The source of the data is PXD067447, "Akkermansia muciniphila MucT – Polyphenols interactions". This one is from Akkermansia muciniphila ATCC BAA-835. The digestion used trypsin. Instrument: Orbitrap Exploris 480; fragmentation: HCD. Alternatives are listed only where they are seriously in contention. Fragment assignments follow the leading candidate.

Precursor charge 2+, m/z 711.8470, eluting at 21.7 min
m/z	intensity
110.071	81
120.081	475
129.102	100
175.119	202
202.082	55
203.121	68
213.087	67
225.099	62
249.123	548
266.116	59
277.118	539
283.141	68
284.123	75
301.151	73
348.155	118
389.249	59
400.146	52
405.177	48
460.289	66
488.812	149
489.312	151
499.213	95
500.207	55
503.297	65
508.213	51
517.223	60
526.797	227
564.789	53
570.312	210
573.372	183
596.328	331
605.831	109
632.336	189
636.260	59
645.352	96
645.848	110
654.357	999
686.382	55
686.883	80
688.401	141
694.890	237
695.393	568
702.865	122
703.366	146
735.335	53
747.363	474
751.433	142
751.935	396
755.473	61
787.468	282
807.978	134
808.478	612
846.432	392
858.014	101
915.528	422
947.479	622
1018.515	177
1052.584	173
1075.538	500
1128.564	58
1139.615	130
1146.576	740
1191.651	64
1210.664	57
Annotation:
175.119	y1 +R
389.249	y3 +TL
503.297	y4 +N
632.336	y5 +E
747.363	y6 +D
846.432	y7 +V
947.479	y8 +T
1018.515	y9 +A
1075.538	y10 +G
1146.576	y11 +A
277.118	b2 +FE
348.155	b3 +A
405.177	b4 +G
1128.564	y11-H2O
564.789	y11-H2O++
249.123	a2
301.151	internal-AGAT
120.081	immonium F
Top hit: FEAGATVDENTLR - confident, 99%
Theoretical neutral mass: 1421.6787 Da | Share of listed intensity explained: 41% | Backbone bonds with an ion: 10 of 12 | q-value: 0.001 | Protein match: Large ribosomal subunit protein uL15 (rplO, B2UQM8) | Cleavage: one end was not made by the enzyme | Residues the ladder does not order: F1-E2, T11-L12